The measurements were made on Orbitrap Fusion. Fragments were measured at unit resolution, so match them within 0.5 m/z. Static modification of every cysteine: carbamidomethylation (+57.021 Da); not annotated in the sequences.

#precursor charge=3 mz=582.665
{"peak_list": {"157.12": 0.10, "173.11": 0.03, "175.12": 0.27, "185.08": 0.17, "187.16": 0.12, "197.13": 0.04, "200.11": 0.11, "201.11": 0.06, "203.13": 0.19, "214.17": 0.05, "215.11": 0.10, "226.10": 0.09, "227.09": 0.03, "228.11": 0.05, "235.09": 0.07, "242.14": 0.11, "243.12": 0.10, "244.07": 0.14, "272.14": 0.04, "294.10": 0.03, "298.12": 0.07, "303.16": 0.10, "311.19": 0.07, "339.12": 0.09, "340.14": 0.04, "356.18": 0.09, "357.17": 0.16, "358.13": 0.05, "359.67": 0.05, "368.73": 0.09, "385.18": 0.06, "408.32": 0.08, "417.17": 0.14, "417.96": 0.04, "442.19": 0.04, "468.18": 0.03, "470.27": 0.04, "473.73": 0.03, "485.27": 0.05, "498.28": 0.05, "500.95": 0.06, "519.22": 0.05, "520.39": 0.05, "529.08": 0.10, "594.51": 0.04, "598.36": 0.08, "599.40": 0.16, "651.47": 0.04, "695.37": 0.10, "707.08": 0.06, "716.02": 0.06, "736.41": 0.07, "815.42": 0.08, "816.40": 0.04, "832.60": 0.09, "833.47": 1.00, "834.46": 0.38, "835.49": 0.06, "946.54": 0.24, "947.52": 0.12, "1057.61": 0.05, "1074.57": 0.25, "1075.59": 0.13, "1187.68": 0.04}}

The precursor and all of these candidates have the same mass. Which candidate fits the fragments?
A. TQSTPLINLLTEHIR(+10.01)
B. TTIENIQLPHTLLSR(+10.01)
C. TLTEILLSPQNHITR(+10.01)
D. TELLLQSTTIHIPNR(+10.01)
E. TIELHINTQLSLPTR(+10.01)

B
Per candidate, the matched b and y ions number 3 for A, 17 for B, 7 for C, 1 for D and 6 for E.

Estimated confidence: 0.99
Peak annotations:
a2: 175.12
y1: 185.08
b2: 203.13
y2: 272.14
b3-H2O: 298.12
y6++: 368.73
y3: 385.18
y7-H2O++: 408.32
y7++ or a4: 417.17
y8++: 473.73
y4: 498.28
y10++: 594.51
y5: 599.40
y11++: 651.47
y12++: 716.02
y6: 736.41
y7-H2O: 815.42
y7: 833.47
y7 isotope: 834.46
y8: 946.54
y8 isotope: 947.52
y9-NH3: 1057.61
y9: 1074.57
y9 isotope: 1075.59
y10: 1187.68